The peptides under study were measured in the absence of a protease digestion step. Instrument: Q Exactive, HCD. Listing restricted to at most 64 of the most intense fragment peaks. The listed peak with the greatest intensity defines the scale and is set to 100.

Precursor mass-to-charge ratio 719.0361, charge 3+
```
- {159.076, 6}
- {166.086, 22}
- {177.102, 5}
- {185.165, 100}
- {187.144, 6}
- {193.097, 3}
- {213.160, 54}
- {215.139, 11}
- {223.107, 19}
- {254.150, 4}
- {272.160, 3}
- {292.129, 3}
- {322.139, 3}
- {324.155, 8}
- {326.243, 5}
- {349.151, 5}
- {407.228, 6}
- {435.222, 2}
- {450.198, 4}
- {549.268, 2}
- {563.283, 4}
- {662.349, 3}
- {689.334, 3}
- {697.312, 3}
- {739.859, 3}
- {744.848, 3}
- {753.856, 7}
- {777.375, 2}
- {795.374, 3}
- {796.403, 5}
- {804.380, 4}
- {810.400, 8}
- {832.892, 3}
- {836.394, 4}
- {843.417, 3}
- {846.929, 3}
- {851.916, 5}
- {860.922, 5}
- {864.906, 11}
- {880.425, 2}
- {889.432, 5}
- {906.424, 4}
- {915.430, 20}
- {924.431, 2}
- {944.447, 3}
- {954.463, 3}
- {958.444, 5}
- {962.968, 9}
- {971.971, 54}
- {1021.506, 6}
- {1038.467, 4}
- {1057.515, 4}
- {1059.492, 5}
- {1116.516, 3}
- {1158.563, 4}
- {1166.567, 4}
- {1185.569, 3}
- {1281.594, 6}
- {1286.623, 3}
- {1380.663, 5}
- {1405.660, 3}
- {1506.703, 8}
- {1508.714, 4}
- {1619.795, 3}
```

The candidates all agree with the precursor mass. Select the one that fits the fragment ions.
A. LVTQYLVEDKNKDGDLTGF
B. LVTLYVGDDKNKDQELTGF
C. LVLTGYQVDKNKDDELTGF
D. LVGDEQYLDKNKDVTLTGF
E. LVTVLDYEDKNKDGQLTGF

Choice C (LVLTGYQVDKNKDDELTGF). Matches (b and y ions) = 6 for A, 7 for B, 16 for C, 6 for D and 6 for E.

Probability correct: 0.99
Annotation: a2 (185.17), b2 (213.16), y17²⁺ (971.97), y1 (166.09), y16²⁺ (915.43), y2 (223.11), internal LT (215.14), y15²⁺ (864.91), y17-H2O²⁺ (962.97), y3 (324.16), y18²⁺ (1021.51), y11 (1281.59), internal LT-CO (187.14), internal TG (159.08), y12 (1380.66), b3 (326.24), internal GYQ (349.15), internal TGYQ (450.20), internal LTG-H2O (254.15), y10 (1166.57), y13 (1508.71), y14²⁺ (836.39), y9 (1038.47), y8-H2O (906.42), internal YQ (292.13), internal TGY (322.14), internal LTG (272.16), internal LTGY (435.22), y8 (924.43)